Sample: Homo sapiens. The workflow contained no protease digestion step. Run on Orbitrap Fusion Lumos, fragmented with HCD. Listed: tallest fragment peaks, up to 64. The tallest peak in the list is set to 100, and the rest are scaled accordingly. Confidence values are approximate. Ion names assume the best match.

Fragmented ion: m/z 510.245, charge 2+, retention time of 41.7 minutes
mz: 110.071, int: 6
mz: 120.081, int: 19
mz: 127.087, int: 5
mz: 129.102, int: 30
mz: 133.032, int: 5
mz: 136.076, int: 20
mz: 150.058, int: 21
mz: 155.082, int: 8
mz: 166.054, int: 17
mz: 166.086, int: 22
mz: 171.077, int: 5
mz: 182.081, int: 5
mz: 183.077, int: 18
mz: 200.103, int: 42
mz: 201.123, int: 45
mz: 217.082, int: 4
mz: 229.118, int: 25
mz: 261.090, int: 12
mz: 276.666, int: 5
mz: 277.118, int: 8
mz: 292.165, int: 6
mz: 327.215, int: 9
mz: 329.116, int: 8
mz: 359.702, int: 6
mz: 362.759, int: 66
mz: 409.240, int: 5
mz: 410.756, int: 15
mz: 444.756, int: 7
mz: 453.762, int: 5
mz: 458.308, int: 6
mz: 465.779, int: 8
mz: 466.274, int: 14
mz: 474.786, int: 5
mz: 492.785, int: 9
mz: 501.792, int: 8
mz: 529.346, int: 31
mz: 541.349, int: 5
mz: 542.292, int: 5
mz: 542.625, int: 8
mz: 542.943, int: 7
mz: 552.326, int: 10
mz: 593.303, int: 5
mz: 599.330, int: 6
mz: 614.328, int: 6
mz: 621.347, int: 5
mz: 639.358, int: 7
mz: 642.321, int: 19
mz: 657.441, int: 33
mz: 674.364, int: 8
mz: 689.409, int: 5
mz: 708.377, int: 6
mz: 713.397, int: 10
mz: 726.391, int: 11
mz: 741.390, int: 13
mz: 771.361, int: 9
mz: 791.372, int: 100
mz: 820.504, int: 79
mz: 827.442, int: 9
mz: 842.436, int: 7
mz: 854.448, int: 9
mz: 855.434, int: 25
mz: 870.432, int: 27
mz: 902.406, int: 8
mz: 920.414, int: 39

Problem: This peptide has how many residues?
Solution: Number of residues: 9.

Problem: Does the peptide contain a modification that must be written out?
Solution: Negative.

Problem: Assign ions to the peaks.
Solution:
| m/z | ion |
|---|---|
| 791.37 | y7 |
| 201.12 | a2 |
| 920.41 | y8 |
| 870.43 | b8 |
| 229.12 | b2 |
| 150.06 | y1 |
| 642.32 | b6 |
| 741.39 | b7 |
| 261.09 | y2-H2O |
| 713.40 | a7 |
| 902.41 | y8-H2O |
| 842.44 | a8 |
| 614.33 | a6 |

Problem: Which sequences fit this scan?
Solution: VEGAREVEM - confident
Probable co-eluting peptide: AQYKARVAL (2+), giving b2 200.10, y4 458.31, y5 529.35, y6 657.44, y7 820.50